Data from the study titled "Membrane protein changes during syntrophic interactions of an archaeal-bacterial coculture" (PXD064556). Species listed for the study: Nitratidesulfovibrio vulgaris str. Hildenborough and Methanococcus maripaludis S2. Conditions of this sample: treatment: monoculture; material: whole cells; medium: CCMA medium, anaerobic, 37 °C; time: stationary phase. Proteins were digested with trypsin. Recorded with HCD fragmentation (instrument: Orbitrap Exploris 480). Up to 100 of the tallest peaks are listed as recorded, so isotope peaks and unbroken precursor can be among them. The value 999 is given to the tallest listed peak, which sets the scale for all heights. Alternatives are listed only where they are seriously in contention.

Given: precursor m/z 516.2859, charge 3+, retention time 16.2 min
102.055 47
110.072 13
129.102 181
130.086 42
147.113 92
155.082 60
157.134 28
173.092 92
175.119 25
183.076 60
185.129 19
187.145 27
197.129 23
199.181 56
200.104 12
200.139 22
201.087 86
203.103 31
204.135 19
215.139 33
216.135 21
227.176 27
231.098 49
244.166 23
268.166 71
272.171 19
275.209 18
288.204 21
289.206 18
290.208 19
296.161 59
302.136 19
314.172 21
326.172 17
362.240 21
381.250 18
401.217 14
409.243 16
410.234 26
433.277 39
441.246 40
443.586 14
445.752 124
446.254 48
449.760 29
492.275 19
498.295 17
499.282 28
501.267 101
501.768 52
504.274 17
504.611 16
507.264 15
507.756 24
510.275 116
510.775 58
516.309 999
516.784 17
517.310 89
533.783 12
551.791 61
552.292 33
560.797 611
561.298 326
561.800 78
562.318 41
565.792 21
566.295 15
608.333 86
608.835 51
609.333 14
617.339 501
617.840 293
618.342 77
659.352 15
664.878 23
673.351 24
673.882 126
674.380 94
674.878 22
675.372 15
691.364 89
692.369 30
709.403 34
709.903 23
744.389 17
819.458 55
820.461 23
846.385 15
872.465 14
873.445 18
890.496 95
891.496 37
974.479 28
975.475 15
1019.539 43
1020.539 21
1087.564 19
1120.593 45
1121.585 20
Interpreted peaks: 560.797 y10++; 617.339 y11++; 561.298 y10++ isotope; 617.840 y11++ isotope; 129.102 y1-H2O; 673.882 y12++; 445.752 y8++; 510.275 y9++; 501.267 y9-H2O++; 890.496 y8; 674.380 y12++ isotope; 147.113 y1; 173.092 a2; 691.364 y6; 608.333 y11-H2O++; 201.087 b2; 561.800 y10++ 2nd isotope; 618.342 y11++ 2nd isotope; 551.791 y10-H2O++; 183.076 b2-H2O; 296.161 b3-H2O; 510.775 y9++ isotope; 199.181 internal-IL-CO; 819.458 y7; 501.768 y9-H2O++ isotope; 608.835 y11-H2O++ isotope; 231.098 internal-TE; 446.254 y8++ isotope; 102.055 a1; 1120.593 y10; 1019.539 y9; 130.086 y1-NH3; 562.318 y5; 433.277 y4; 891.496 y8 isotope; 709.403 y13++; 215.139 internal-LT; 552.292 y10-H2O++ isotope; 203.103 internal-TE-CO; 692.369 y6 isotope; 157.134 internal-AI-CO; 187.145 internal-LT-CO; 227.176 internal-IL; 410.234 y7++; 673.351 y6-H2O; 664.878 y12-H2O++; 197.129 internal-LT-H2O; 709.903 y13++ isotope; 820.461 y7 isotope; 200.139 internal-AK; 674.878 y12++ 2nd isotope; 362.240 y3; 314.172 b3; 216.135 internal-SK; 1020.539 y9 isotope; 302.136 internal-TEA; 185.129 internal-AI; 275.209 y2; 409.243 b4-H2O; 609.333 y11-H2O++ 2nd isotope
Leading candidate: EAILTEAKEEASKK (prob. 0.99)
Molecular formula: C66H115N17O25 | Calculated monoisotopic mass: 1545.8250 Da | Mass error: +7.0 ppm | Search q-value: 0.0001 | Source protein: A-type ATP synthase subunit E (atpE, Q6LYF0) | Taxon: Methanococcus maripaludis | Observed mass: 1545.836 Da